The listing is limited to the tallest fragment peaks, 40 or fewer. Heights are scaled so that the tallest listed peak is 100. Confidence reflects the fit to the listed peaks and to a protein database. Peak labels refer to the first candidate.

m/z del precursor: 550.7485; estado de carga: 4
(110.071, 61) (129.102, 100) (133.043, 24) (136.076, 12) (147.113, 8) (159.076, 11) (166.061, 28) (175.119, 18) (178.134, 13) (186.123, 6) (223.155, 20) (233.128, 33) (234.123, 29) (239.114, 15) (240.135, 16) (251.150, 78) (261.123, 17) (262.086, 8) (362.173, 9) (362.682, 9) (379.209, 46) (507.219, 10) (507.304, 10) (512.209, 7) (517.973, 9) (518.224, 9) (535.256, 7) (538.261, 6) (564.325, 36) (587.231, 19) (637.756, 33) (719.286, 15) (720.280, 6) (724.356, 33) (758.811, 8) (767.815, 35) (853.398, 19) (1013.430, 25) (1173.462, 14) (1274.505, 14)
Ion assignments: 175.119 [y1], 379.209 [y3], 507.304 [y4], 564.325 [y5], 724.356 [y6], 362.682 [y6^2], 853.398 [y7], 1013.430 [y8], 507.219 [y8^2], 1173.462 [y9], 587.231 [y9^2], 1274.505 [y10], 637.756 [y10^2], 719.286 [y11^2], 767.815 [y12^2], 512.209 [y12^3], 251.150 [b2], 538.261 [b5], 758.811 [y12-18^2], 223.155 [a2], 159.076 [TG internal], 186.123 [GK internal], 233.128 [PY-28 internal], 239.114 [HT internal], 261.123 [PY internal], 262.086 [TC[Carbamidomethyl] internal], 362.173 [PYT internal], 110.071 [imm(H)], 133.043 [imm(C(cam))], 136.076 [imm(Y)]
Potential peptides:
1) LHTGEKPYTC[Carbamidomethyl]C[Carbamidomethyl]EC[Carbamidomethyl]GKGFR, 99%
Modifications: carbamidomethylation on C10, carbamidomethylation on C11 and carbamidomethylation on C13
Molecular formula: C92H142N28O29S3
Calculated monoisotopic mass: 2198.9660 Da
Mass error: -0.5 ppm
Share of listed intensity explained: 74%
Cleavages seen: 13 of 17
Observed mass: 2198.965 Da

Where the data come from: Recorded for this sample: run type: standard. The fragmentation method was HCD. Source: synthetic peptides.